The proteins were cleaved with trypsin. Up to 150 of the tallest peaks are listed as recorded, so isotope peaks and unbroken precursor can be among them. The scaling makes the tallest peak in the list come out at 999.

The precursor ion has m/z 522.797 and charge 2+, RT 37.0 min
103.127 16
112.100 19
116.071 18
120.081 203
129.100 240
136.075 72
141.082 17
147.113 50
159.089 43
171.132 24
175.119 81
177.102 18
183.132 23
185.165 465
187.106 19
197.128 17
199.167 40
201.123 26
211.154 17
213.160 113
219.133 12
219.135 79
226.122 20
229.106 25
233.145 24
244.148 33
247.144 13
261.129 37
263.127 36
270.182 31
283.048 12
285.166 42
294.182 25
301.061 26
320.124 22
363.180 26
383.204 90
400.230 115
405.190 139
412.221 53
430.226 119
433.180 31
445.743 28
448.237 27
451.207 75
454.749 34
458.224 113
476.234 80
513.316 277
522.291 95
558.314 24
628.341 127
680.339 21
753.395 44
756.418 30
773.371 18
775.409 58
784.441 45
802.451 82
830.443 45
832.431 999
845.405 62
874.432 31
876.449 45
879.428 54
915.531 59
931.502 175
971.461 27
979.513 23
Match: IVGFDLPQR
Conf.: 0.99
Modified residues: none | Chemical formula: C48H77N13O13 | Backbone bonds with an ion: 7 of 8 | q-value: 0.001 | Neutral mass: 1043.579 Da | Cleavage: one end was not made by the enzyme | Order not shown by the fragments: P7-Q8
Annotated peaks: 175.119 y(1)+, 400.230 y(3)+, 513.316 y(4)+, 628.341 y(5)+, 775.409 y(6)+, 832.431 y(7)+, 931.502 y(8)+, 213.160 b(2)+, 270.182 b(3)+, 285.166 y(2)-H2O+, 383.204 y(3)-NH3+, 185.165 a(2)+, 320.124 int GFD, 120.081 Imm-F